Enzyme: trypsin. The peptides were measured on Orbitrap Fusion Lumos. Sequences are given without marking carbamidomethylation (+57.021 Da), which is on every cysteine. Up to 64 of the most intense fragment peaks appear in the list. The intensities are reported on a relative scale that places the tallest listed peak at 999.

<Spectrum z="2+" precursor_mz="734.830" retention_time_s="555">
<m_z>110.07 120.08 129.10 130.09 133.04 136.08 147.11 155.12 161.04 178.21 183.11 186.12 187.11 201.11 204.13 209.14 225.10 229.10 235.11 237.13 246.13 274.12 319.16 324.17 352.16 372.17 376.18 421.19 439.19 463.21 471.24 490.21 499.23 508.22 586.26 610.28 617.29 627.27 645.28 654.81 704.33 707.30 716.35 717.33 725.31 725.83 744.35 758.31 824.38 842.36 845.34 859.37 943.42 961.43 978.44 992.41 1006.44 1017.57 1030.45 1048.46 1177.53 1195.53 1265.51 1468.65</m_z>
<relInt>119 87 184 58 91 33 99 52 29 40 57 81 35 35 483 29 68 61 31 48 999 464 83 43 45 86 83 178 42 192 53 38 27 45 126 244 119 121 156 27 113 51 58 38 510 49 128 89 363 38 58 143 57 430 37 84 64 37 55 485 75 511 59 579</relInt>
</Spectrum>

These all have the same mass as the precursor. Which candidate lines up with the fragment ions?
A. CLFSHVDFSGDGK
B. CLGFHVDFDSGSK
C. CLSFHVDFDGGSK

A - CLFSHVDFSGDGK. Tally of matched b and y ions: 20 for A, 4 for B and 14 for C.

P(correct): 0.99
Ions assigned: 110.07 is H immonium; 120.08 is F immonium; 129.10 is y1-H2O; 130.09 is y1-NH3; 133.04 is a1; 147.11 is y1; 186.12 is y2-H2O; 187.11 is y2-NH3; 204.13 is y2; 209.14 is int(HV-CO); 225.10 is int(SH); 235.11 is int(FS); 237.13 is int(HV); 246.13 is a2; 274.12 is b2; 319.16 is y3; 324.17 is int(SHV); 352.16 is int(HVD); 372.17 is int(FSH); 376.18 is y4; 421.19 is b3; 439.19 is int(SHVD); 463.21 is y5; 471.24 is int(FSHV); 490.21 is b4-H2O; 499.23 is int(HVDF); 508.22 is b4; 610.28 is y6; 617.29 is a5; 627.27 is b5-H2O; 645.28 is b5; 654.81 is y12²⁺; 707.30 is y7-H2O; 716.35 is a6; 725.31 is y7; 725.83 is prec-H2O²⁺; 744.35 is b6; 824.38 is y8; 859.37 is b7; 943.42 is y9-H2O; 961.43 is y9; 978.44 is a8; 1006.44 is b8; 1030.45 is y10-H2O; 1048.46 is y10; 1177.53 is y11-H2O; 1195.53 is y11; 1265.51 is b11; 1468.65 is prec